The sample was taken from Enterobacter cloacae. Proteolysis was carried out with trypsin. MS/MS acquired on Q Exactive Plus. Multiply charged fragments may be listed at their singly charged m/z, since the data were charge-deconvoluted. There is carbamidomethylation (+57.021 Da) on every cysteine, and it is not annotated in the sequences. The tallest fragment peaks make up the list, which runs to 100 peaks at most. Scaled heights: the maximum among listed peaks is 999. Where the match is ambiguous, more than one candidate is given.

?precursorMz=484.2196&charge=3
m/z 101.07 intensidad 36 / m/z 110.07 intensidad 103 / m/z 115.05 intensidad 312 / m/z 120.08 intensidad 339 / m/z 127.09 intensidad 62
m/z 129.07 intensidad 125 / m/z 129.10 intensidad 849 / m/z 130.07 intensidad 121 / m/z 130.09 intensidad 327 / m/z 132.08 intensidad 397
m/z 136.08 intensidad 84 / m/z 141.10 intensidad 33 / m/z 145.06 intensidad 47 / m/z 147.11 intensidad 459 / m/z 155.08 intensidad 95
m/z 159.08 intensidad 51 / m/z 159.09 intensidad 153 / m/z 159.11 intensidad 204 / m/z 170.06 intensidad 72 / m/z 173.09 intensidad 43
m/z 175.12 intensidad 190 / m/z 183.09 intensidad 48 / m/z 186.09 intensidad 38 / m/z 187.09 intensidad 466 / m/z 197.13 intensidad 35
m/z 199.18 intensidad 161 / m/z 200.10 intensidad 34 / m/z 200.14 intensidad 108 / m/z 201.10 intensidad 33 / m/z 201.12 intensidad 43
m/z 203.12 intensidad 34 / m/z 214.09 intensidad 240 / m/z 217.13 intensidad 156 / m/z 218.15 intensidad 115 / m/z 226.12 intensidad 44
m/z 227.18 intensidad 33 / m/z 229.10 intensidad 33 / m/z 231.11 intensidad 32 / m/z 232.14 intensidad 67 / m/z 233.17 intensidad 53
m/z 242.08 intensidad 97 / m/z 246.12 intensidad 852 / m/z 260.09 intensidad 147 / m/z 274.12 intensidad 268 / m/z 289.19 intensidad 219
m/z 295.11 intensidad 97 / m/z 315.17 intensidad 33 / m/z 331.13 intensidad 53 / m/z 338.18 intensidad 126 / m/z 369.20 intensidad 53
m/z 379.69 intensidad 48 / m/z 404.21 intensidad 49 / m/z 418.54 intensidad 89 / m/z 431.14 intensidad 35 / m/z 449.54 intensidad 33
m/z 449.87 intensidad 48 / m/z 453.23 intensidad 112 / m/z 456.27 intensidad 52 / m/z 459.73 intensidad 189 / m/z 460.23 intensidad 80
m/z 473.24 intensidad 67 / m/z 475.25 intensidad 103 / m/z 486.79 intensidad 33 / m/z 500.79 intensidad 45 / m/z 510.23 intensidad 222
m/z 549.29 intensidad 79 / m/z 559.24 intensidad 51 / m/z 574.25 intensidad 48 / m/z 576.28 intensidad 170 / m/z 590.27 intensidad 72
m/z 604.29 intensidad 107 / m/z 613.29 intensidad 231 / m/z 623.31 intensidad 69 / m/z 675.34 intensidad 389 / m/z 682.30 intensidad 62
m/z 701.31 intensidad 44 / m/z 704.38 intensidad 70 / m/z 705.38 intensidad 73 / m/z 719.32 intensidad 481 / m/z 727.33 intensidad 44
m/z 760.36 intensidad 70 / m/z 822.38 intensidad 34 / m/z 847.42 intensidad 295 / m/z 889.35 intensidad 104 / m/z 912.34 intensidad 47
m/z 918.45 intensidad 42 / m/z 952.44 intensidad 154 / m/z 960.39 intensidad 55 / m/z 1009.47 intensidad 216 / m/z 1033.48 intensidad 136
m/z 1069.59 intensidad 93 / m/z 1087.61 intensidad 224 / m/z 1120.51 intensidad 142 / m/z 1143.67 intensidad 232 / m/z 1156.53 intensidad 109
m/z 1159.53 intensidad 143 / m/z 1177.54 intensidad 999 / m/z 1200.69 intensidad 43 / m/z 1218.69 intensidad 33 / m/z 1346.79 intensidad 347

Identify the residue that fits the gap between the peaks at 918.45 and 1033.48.
The two peaks differ by 115.03; this matches aspartate (D), residue mass 115.03.

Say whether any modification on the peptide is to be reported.
No modification to report.

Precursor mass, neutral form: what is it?
Applying (m/z − 1.00728) × 3 yields 1449.637 Da.

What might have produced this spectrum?
SWGSDAKDEADAAK (confidence 99%)

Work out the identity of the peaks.
y12+ = 1177.54; a2+ = 246.12; y1-H2O+ = 129.10; y7+ = 719.32; y1+ = 147.11; y1-NH3+ = 130.09; y8+ = 847.42; b2+ = 274.12; y3+ = 289.19; y9++ = 459.73; W immonium = 159.09; int(GSD) = 260.09; y12-H2O+ = 1159.53; y11+ = 1120.51; y10+ = 1033.48; y2+ = 218.15; y2-H2O+ = 200.14; y6+ = 604.29; y5+ = 475.25; int(GSD-H2O) = 242.08; y13++ = 682.30; int(GSDA) = 331.13; y4+ = 404.21; y7-H2O+ = 701.31; y2-NH3+ = 201.12; y9+ = 918.45; int(DEAD) = 431.14; int(DAK) = 315.17

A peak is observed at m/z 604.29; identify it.
Peak at m/z 604.29, assigned y6+: the last 6 residues (EADAAK), charge 1+.

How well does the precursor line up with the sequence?
Error -0.2 ppm vs. calculated m/z 484.2197.